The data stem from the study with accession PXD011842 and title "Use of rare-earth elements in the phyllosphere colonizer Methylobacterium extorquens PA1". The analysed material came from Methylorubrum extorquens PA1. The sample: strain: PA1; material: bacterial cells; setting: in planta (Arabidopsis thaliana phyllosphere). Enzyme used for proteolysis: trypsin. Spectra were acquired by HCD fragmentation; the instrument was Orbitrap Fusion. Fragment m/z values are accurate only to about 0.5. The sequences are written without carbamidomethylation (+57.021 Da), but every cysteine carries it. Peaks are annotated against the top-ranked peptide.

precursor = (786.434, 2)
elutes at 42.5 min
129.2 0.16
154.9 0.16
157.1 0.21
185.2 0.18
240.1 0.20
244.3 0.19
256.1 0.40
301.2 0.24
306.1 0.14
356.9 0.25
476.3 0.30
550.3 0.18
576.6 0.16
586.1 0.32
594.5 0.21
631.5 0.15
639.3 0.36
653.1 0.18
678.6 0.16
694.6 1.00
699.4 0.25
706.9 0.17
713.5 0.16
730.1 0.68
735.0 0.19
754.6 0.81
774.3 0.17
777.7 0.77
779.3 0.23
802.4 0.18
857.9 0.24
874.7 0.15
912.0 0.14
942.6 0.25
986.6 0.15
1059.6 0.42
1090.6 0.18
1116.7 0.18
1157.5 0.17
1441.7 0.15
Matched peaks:
- a2 or y1-H2O, 157.1
- b2, 185.2
- b3, 256.1
- y2, 306.1
- y10^2, 594.5
- y5, 631.5
- y12^2, 694.6
- b13^2, 699.4
- y13^2, 730.1
- precursor-H2O^2, 777.7
- y7, 874.7
- y9, 1059.6
- y13-NH3, 1441.7
Proposed sequence: IAAEQGKNELLVMR (99%)
Elemental formula: C67H118N20O21S | Monoisotopic mass: 1570.8501 Da | Intensity explained: 44% | Backbone bonds with an ion: 9 of 13 | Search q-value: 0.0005 | Observed mass: 1570.853 Da | Residues the ladder does not order: G6-K7, N8-E9, L10-V12